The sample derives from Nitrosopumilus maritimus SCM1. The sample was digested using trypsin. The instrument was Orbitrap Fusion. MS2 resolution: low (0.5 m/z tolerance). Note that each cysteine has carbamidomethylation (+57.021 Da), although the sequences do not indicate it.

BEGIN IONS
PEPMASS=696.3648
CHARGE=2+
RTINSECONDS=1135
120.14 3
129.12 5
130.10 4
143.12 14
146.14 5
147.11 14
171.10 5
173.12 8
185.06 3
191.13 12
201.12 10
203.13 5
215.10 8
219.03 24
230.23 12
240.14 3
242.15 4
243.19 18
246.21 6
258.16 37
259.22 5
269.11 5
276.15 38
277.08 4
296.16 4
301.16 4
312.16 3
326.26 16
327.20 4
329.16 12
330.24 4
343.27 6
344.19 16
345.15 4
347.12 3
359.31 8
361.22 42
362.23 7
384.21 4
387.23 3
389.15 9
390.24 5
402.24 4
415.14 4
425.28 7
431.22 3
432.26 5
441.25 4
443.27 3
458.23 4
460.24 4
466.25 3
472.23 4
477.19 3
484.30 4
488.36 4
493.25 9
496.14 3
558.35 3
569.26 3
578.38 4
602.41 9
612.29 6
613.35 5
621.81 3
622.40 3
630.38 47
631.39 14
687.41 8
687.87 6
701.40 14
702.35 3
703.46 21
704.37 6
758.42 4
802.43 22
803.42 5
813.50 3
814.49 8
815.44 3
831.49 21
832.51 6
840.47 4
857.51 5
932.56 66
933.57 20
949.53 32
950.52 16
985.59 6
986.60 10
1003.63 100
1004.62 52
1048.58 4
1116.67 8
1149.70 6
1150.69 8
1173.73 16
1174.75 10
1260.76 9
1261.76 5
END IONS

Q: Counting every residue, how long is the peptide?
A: A total of 13 residues.

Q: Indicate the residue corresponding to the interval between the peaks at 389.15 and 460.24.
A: Spacing 71.09 -> alanine (A), residue mass 71.04.

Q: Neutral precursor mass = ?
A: 1390.715 Da, calculated as (m/z − 1.00728) × 2.

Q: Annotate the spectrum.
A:
  147.11 y1
  246.21 y2
  359.31 y3
  488.36 y4
  602.41 y5
  703.46 y6
  831.49 y7
  932.56 y8
  1003.63 y9
  1116.67 y10
  1173.73 y11
  1260.76 y12
  219.03 b2
  276.15 b3
  389.15 b4
  460.24 b5
  129.12 y1-H2O
  813.50 y7-H2O
  814.49 y7-NH3
  985.59 y9-H2O
  986.60 y9-NH3
  201.12 b2-H2O
  258.16 b3-H2O
  191.13 a2
  361.22 a4
  432.26 a5
  687.41 parent-H2O++
  704.37 y6 isotope
  815.44 y7-NH3 isotope
  832.51 y7 isotope
  933.57 y8 isotope
  1004.62 y9 isotope
  1174.75 y11 isotope
  1261.76 y12 isotope

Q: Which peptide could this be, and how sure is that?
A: MSGIATQTNELVK (prob. 99%)

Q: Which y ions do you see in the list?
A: y1, y2, y3, y4, y5, y6, y7, y8, y9, y10, y11 and y12.

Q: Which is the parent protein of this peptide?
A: Nicotinate-nucleotide pyrophosphorylase [carboxylating] (Nmar_1237, A9A1F4), residues 102 to 114.